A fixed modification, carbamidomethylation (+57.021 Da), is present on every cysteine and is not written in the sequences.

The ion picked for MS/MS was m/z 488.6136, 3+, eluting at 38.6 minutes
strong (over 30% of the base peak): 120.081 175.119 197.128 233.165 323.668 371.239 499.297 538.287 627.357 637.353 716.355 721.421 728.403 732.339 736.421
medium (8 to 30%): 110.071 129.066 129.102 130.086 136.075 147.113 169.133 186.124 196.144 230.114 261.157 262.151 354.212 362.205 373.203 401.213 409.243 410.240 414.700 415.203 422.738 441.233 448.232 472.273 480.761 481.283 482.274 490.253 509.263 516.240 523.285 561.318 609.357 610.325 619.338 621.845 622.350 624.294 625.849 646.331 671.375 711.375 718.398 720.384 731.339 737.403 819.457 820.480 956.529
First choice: VPPTLEVTQQPVR 0.99
Modified residues: none
Elemental formula: C65H110N18O20
Calculated monoisotopic mass: 1462.8144 Da
Error: +3.1 ppm
Matched intensity: 43%
Backbone bonds with an ion: 7 of 12
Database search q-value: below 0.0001
Precursor neutral mass: 1462.819 Da
Order not fixed by the main ion series: V1-P2, P3-E6, P11-V12
Assigned peaks: a2 (169.133) | y1 (175.119) | y3 2+ (186.124) | b2 (197.128) | y3-NH3 (354.212) | y3 (371.239) | internal PPTL (409.243) | internal PTLE (441.233) | y4-H2O (481.283) | y4-NH3 (482.274) | y4 (499.297) | internal PPTLE (538.287) | a6 (609.357) | y5-NH3 (610.325) | b6-H2O (619.338) | y5 (627.357) | b6 (637.353) | y6-NH3 (711.375) | y6 (728.403) | b7 (736.421) | b8-H2O (819.457)

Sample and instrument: The sample was obtained from Homo sapiens. Sample conditions: material: colon biopsy tissue; clinical group: severe ulcerative colitis; treatment: none (no infliximab history). Proteins were cut into peptides with trypsin. These are HCD spectra acquired on Orbitrap Exploris 480.